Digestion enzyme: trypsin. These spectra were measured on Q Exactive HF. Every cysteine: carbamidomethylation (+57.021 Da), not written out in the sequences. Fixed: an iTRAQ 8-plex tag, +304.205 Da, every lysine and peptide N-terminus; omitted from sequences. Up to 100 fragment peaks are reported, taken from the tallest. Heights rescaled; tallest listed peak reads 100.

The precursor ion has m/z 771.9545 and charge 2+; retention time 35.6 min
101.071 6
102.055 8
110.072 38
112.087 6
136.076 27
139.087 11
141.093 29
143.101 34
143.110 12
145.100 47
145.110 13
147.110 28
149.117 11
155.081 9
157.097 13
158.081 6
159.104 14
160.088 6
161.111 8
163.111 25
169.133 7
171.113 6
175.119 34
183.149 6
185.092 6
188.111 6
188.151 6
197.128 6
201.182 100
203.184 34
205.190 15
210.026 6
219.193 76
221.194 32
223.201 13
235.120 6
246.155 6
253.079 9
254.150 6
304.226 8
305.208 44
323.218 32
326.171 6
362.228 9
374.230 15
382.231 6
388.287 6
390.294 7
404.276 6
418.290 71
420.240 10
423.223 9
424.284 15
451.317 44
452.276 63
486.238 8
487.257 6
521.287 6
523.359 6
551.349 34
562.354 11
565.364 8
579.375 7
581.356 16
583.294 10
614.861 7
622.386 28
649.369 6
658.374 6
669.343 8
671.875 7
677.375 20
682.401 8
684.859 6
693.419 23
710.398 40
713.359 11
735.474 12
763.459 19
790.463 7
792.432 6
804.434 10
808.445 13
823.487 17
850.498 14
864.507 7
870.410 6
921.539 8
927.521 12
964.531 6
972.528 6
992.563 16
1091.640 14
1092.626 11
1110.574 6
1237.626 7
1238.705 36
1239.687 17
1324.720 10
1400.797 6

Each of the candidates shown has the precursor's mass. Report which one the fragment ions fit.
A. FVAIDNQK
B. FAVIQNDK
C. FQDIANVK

Choice A (FVAIDNQK).

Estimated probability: 0.99
Fragment ions: 101.071: Imm-Q, 424.284: a1, 451.317: y1, 452.276: b1, 523.359: a2, 551.349: b2, 562.354: y2-17, 579.375: y2, 622.386: b3, 693.419: y3, 735.474: b4, 808.445: y4, 850.498: b5, 921.539: y5, 964.531: b6, 992.563: y6, 1091.640: y7